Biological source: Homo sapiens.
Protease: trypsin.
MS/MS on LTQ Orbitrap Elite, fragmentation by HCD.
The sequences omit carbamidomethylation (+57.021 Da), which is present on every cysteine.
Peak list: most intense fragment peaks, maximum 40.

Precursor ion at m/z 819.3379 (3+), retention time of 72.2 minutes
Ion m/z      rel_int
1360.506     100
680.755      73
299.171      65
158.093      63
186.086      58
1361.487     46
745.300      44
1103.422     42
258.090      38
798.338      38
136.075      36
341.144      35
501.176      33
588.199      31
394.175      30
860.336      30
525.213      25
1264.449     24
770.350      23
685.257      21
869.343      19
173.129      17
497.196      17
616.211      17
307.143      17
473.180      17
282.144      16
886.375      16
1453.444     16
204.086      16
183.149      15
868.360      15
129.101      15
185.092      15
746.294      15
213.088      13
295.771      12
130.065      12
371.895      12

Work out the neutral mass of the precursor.
Using (m/z − 1.00728) × 3, the mass is 2454.992 Da.

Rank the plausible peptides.
1. NAIPDQCSPLPCNEDGYMSCK: secure

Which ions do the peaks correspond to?
307.14 y(2) | 394.18 y(3) | 525.21 y(4) | 745.30 y(6) | 860.34 y(7) | 1103.42 y(9) | 1360.51 y(11) | 680.76 y(11)^2 | 186.09 b(2) | 299.17 b(3) | 886.38 b(8) | 129.10 y(1)-H2O | 282.14 b(3)-NH3 | 868.36 b(8)-H2O | 869.34 b(8)-NH3 | 158.09 a(2) | 185.09 internal-SP | 213.09 internal-PD | 258.09 internal-PC | 341.14 internal-PDQ | 473.18 internal-QCSP | 501.18 internal-PDQC | 685.26 internal-PDQCSP | 136.08 Imm-Y

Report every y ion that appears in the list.
y2, y3, y4, y6, y7, y9 and y11.